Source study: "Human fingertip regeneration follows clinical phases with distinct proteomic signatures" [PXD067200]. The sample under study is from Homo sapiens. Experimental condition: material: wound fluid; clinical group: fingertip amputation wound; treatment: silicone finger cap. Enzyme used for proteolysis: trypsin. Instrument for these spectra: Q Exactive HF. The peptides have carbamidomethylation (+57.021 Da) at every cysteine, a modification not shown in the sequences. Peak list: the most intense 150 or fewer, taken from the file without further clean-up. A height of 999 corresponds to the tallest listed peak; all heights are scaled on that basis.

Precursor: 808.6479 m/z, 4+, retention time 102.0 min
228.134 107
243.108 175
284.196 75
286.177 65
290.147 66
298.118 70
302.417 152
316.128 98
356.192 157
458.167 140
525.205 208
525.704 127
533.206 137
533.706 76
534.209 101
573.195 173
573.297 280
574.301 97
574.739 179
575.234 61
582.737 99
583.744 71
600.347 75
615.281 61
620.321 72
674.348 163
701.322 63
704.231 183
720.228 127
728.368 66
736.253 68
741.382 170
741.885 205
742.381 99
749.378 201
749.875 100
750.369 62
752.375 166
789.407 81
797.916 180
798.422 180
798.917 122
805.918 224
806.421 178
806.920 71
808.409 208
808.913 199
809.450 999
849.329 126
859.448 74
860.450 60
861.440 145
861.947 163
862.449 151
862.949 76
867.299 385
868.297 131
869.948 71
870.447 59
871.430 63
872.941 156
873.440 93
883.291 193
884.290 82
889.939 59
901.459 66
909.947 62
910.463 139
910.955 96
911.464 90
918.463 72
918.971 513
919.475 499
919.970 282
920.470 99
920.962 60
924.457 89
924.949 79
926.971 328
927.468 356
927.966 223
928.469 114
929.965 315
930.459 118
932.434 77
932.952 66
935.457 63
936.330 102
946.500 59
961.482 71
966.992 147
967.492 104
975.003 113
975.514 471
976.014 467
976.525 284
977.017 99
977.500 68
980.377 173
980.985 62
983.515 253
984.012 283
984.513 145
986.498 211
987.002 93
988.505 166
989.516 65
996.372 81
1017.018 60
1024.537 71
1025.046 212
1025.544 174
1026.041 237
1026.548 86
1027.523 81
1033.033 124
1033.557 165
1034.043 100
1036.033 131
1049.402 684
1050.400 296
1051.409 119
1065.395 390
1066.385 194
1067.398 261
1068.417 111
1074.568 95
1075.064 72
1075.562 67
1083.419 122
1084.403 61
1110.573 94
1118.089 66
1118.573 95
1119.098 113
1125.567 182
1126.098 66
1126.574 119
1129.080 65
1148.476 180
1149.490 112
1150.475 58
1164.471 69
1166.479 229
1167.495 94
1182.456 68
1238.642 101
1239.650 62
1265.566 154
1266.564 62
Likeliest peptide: MPCAEDYLSVVLNQLCVLH(ox)EK(ac)TPVSDR (confidence 30%); else something else (confidence 70%)
Observed mass: 3230.562 Da
Assigned peaks: y(2)+ = 290.147; y(5)+ = 573.297; y(6)+ = 674.348; y(10)++ = 620.321; y(17)++ = 1033.557; b(6)+ = 704.231; b(7)+ = 867.299; b(8)+ = 980.377; b(9)+ = 1067.398; b(10)+ = 1166.479; b(11)+ = 1265.566; y(14)-H2O++ = 861.440; y(15)-H2O++ = 918.463; y(16)-H2O++ = 975.003; y(17)-H2O++ = 1024.537; y(17)-NH3++ = 1025.046; y(18)-NH3++ = 1074.568; y(19)-NH3++ = 1118.089; b(9)-H2O+ = 1049.402; b(10)-H2O+ = 1148.476; internal-SVV = 286.177; internal-LNQ = 356.192; internal-PCAE = 458.167; internal-PCAED = 573.195; internal-PCAEDY = 736.253; y(5)+ isotope = 574.301; y(14)-H2O++ isotope = 861.947; y(14)-H2O++ 2nd isotope = 862.449; y(14)-H2O++ 3rd isotope = 862.949; b(7)+ isotope = 868.297; y(17)-NH3++ isotope = 1025.544; y(17)-NH3++ 2nd isotope = 1026.041; y(17)-NH3++ 3rd isotope = 1026.548; b(9)-H2O+ isotope = 1050.400; b(9)-H2O+ 2nd isotope = 1051.409; y(18)-NH3++ isotope = 1075.064; y(18)-NH3++ 2nd isotope = 1075.562; b(11)+ isotope = 1266.564